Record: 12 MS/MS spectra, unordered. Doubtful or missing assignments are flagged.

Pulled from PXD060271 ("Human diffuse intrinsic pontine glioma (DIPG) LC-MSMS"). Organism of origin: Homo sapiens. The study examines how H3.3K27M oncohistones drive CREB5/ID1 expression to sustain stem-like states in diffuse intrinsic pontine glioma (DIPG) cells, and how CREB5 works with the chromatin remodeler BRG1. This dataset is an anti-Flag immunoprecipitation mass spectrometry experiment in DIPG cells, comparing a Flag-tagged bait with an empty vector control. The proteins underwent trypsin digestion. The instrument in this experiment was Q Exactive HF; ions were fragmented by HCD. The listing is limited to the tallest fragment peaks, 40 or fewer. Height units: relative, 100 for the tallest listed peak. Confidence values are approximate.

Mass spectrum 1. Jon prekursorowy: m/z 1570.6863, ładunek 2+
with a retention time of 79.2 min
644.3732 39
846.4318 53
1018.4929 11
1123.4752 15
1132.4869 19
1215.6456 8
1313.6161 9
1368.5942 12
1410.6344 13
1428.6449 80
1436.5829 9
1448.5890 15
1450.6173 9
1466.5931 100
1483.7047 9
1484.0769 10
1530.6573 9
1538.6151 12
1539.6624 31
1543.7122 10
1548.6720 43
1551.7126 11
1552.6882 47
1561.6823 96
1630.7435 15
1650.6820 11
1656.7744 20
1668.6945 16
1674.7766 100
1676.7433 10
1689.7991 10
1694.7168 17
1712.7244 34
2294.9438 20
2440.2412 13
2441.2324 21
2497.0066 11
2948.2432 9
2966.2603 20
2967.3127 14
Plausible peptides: unknown

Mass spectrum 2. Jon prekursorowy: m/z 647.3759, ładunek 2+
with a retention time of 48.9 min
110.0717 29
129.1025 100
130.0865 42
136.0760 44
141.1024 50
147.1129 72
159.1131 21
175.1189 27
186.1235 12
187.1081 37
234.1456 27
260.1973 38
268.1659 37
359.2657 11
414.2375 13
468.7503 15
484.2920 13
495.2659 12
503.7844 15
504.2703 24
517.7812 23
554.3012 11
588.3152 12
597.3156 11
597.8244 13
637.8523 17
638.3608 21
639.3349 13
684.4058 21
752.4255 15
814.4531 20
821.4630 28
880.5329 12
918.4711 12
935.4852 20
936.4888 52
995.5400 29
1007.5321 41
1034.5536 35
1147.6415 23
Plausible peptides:
1. [+57.0215]-KIDKYTEVLK [40%]
2. K[+57.0215]IDKYTEVLK [30%]
These differ only in where the modification sits.
Annotation for the leading candidate: {"147.1129": "y1+", "260.1973": "y2+", "359.2657": "y3+", "752.4255": "y6+", "995.5400": "y8+", "186.1235": "b1+", "414.2375": "b3+", "935.4852": "b7+", "1034.5536": "b8+", "517.7812": "b8++", "1147.6415": "b9+", "129.1025": "y1-H2O+", "130.0865": "y1-NH3+", "136.0760": "imm. Y"}

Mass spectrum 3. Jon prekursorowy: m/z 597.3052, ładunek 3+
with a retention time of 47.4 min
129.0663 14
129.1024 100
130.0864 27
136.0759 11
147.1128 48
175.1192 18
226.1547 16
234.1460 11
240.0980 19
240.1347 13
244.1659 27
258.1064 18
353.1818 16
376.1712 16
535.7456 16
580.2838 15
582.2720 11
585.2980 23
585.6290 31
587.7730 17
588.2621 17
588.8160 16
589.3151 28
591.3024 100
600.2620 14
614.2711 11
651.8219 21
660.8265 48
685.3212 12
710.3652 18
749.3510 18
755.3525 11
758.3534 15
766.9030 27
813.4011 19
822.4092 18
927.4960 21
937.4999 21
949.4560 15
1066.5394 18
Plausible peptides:
1. EQIVPKPEEEVAQKK, carrying a calcium ion in place of two protons (+37.947 Da) at an undetermined site [40%]
Annotation: {"147.1128": "y1+", "660.8265": "y11++", "710.3652": "y12++", "766.9030": "y13++", "258.1064": "b2+", "758.3534": "b13++", "129.1024": "y1-H2O+", "130.0864": "y1-NH3+", "651.8219": "y11-H2O++", "240.0980": "b2-H2O+", "353.1818": "b3-H2O+", "535.7456": "b9-H2O++", "600.2620": "b10-H2O++", "685.3212": "b12-H2O++", "749.3510": "b13-H2O++", "813.4011": "b14-H2O++", "591.3024": "precursor-H2O+++", "226.1547": "internal-PK"}

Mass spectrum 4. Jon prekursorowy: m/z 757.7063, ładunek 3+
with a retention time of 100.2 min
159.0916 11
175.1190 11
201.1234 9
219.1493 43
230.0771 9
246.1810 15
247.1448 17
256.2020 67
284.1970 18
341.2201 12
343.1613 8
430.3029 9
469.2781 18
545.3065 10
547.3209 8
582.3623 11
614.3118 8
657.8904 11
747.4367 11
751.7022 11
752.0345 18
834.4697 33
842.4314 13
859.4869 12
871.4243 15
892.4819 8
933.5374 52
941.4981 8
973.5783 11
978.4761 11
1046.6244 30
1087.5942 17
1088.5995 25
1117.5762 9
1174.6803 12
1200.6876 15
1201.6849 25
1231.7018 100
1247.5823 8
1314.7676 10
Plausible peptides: unidentified

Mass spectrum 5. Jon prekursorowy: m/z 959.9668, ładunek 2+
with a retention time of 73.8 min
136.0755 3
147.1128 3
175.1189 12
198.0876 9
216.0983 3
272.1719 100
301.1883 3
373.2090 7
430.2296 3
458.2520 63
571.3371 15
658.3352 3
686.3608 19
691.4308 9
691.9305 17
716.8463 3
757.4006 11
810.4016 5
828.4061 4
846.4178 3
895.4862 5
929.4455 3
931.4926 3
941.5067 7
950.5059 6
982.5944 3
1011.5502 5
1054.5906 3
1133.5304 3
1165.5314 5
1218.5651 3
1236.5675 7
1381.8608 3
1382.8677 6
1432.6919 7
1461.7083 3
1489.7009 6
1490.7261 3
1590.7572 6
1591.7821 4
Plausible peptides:
1. GSAITGPVAKEC[+47.9847]ADLWPR [90%]
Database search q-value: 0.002 | Protein match: Large ribosomal subunit protein uL14 (RPL23, P62829) | Position in protein: 114-131
Annotation: {"175.1189": "y1+", "272.1719": "y2+", "458.2520": "y3+", "571.3371": "y4+", "686.3608": "y5+", "757.4006": "y6+", "1165.5314": "y9+", "1236.5675": "y10+", "1432.6919": "y12+", "716.8463": "y12++", "1489.7009": "y13+", "1590.7572": "y14+", "216.0983": "b3+", "430.2296": "b5+", "1011.5502": "b11+", "1218.5651": "y10-H2O+", "198.0876": "b3-H2O+", "373.2090": "internal-SAIT"}

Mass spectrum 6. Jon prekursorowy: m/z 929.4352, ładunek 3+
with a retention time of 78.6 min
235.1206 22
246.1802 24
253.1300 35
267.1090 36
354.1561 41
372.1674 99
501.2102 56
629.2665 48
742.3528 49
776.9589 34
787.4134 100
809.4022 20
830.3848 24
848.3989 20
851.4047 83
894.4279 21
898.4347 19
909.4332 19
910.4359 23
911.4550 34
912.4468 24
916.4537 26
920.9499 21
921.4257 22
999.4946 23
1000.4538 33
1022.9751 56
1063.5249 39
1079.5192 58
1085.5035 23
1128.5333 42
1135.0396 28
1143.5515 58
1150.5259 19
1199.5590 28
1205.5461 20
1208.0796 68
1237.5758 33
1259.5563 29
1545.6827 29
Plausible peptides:
1. AYHEQLTVAEITNAC[+57.0215]FEPANQMVK, carrying a sodium ion in place of a proton (+21.982 Da) at an undetermined site [40%]
Annotation: {"246.1802": "y2+", "787.4134": "y7+", "1085.5035": "y9+", "1022.9751": "y18++", "1079.5192": "y19++", "1143.5515": "y20++", "1208.0796": "y21++", "372.1674": "b3+", "501.2102": "b4+", "629.2665": "b5+", "742.3528": "b6+", "851.4047": "b15++", "1000.4538": "b17++", "1205.5461": "b21++", "921.4257": "y8-NH3+", "1135.0396": "y20-NH3++", "1199.5590": "y21-NH3++", "354.1561": "b3-H2O+", "267.1090": "internal-HE"}

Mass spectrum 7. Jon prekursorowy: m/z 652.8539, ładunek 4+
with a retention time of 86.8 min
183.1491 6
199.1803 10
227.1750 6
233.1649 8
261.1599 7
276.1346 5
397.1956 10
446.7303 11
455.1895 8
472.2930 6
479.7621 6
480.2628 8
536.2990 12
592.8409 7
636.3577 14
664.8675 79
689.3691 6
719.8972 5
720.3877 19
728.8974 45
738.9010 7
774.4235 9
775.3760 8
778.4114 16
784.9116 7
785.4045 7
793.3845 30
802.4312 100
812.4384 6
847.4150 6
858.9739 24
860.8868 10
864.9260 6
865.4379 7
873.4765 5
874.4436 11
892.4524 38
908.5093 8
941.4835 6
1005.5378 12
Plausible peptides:
1. LGEHNIEVLEGN[+0.9840]EQFINAAKIIR [25%]
2. LGEHNIEVLEGNEQFIN[+0.9840]AAKIIR [20%]
3. LGEHNIEVLEGNEQ[+0.9840]FINAAKIIR [5%]
These differ only in where the modification sits.
Annotation for the leading candidate: {"802.4312": "y14++", "858.9739": "y15++", "908.5093": "y16++", "276.1346": "b5++", "793.3845": "b7+", "397.1956": "b7++", "892.4524": "b8+", "446.7303": "b8++", "1005.5378": "b9+", "728.8974": "y13-H2O++", "775.3760": "b7-H2O+", "874.4436": "b8-H2O+", "199.1803": "internal-II-CO", "227.1750": "internal-II", "233.1649": "internal-FI-CO", "261.1599": "internal-FI"}

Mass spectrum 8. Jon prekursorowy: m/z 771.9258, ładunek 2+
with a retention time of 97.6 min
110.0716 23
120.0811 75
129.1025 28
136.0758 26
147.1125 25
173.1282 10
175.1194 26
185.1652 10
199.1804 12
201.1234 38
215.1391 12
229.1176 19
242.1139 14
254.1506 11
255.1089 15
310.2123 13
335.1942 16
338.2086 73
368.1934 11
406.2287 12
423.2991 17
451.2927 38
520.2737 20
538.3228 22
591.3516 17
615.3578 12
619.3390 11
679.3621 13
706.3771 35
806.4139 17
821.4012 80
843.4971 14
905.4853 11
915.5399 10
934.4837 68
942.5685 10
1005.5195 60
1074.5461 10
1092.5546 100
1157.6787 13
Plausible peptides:
1. [-18.0106]-ELLLSAIDSVNATSK [75%]
Annotation: {"147.1125": "y1+", "335.1942": "y3+", "406.2287": "y4+", "520.2737": "y5+", "619.3390": "y6+", "706.3771": "y7+", "821.4012": "y8+", "934.4837": "y9+", "1005.5195": "y10+", "1092.5546": "y11+", "338.2086": "b3+", "451.2927": "b4+", "538.3228": "b5+", "129.1025": "y1-H2O+", "1074.5461": "y11-H2O+", "591.3516": "b6-H2O+", "310.2123": "a3+", "423.2991": "a4+", "173.1282": "internal-LS-CO", "201.1234": "internal-LS", "229.1176": "internal-ID"}

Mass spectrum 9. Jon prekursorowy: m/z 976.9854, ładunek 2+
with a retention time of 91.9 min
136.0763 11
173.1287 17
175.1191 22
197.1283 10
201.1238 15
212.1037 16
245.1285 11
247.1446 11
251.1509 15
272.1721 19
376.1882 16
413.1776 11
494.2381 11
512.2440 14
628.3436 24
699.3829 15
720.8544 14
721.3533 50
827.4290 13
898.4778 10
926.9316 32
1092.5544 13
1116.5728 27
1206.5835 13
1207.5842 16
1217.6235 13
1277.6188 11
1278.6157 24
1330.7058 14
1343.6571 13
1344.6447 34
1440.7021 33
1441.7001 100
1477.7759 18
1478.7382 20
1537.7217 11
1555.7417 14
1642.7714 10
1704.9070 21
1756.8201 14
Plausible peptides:
1. VFEVSLADLQN[+0.9840]DEVAFR [65%]
2. VFEVSLADLQ[+0.9840]NDEVAFR [15%]
These differ only in where the modification sits.
Protein match: Small ribosomal subunit protein eS1 (RPS3A, P61247) | Position in protein: 66-82
Annotation for the leading candidate: {"175.1191": "y1+", "1092.5544": "y9+", "1207.5842": "y10+", "1278.6157": "y11+", "1478.7382": "y13+", "247.1446": "b2+", "376.1882": "b3+", "1217.6235": "b11+"}

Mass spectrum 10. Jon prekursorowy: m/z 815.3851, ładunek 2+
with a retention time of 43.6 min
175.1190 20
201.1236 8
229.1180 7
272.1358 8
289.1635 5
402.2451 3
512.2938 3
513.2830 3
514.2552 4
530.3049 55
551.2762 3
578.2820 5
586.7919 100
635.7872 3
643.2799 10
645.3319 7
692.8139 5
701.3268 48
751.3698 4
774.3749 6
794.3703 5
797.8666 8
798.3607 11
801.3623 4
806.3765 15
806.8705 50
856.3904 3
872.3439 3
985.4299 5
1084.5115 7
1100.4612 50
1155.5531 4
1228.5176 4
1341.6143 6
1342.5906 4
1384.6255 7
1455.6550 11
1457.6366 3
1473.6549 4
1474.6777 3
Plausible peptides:
1. VEGGDAGNREDQINR [99%]
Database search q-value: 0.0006 | Protein match: Large ribosomal subunit protein uL30 (RPL7, P18124) | Position in protein: 228-242
Annotation: {"175.1190": "y1+", "289.1635": "y2+", "402.2451": "y3+", "530.3049": "y4+", "645.3319": "y5+", "774.3749": "y6+", "551.2762": "y9++", "586.7919": "y10++", "701.3268": "y13++", "229.1180": "b2+", "856.3904": "b9+", "985.4299": "b10+", "1100.4612": "b11+", "1228.5176": "b12+", "1341.6143": "b13+", "1455.6550": "b14+", "272.1358": "y2-NH3+", "512.2938": "y4-H2O+", "513.2830": "y4-NH3+", "514.2552": "y8-NH3++", "1084.5115": "y9-NH3+", "1155.5531": "y10-NH3+", "578.2820": "y10-NH3++", "635.7872": "y11-NH3++", "1384.6255": "y13-NH3+", "692.8139": "y13-NH3++", "201.1236": "a2+", "806.3765": "precursor-H2O++", "806.8705": "precursor-NH3++"}

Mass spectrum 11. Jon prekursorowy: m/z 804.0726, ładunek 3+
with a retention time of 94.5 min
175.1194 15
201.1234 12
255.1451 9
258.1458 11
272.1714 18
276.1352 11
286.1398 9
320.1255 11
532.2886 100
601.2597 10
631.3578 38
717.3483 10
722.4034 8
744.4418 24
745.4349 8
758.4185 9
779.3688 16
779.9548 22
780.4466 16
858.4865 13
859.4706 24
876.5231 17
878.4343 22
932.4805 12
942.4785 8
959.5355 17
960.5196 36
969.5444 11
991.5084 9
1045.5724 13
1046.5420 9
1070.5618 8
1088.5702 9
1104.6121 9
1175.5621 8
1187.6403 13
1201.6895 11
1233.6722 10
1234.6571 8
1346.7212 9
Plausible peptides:
1. FDGALNVDLTEFQTN[+0.9840]LVPYPR [70%]
2. FDGALNVDLTEFQTNLVPYPR as its M+1 isotope [15%]
3. FDGALNVDLTEFQ[+0.9840]TNLVPYPR [5%]
Annotation for the leading candidate: {"175.1194": "y1+", "272.1714": "y2+", "532.2886": "y4+", "631.3578": "y5+", "744.4418": "y6+", "859.4706": "y7+", "960.5196": "y8+", "1088.5702": "y9+", "320.1255": "b3+", "1175.5621": "b11+", "255.1451": "y2-NH3+", "1070.5618": "y9-H2O+", "601.2597": "b6-NH3+", "276.1352": "internal-FQ"}

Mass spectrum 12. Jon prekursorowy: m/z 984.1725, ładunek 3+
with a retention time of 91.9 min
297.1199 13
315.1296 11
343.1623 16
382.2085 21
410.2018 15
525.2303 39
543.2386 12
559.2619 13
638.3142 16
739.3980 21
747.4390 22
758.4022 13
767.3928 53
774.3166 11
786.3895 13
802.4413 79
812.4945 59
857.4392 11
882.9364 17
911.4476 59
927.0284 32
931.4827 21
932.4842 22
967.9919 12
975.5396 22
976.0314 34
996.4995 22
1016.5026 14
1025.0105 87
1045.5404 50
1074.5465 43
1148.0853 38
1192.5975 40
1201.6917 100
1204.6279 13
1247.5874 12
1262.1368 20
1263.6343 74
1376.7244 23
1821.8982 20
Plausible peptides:
1. EAGGIDLFVGGIGPD[-18.0106]GHIAFNEPGSSLVSR [85%]
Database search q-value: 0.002 | Protein match: Glucosamine-6-phosphate deaminase 2 (GNPDA2, Q8TDQ7) | Position in protein: 127-156
Annotation: {"802.4413": "y8+", "931.4827": "y9+", "1045.5404": "y10+", "1192.5975": "y11+", "1263.6343": "y12+", "1376.7244": "y13+", "882.9364": "y17++", "1821.8982": "y18+", "911.4476": "y18++", "967.9919": "y19++", "996.4995": "y20++", "1025.0105": "y21++", "1074.5465": "y22++", "1148.0853": "y23++", "1204.6279": "y24++", "1262.1368": "y25++", "315.1296": "b4+", "543.2386": "b6+", "1016.5026": "b11+", "297.1199": "b4-H2O+", "410.2018": "b5-H2O+", "525.2303": "b6-H2O+", "638.3142": "b7-H2O+", "343.1623": "internal-GGID", "932.4842": "y9+ M+1"}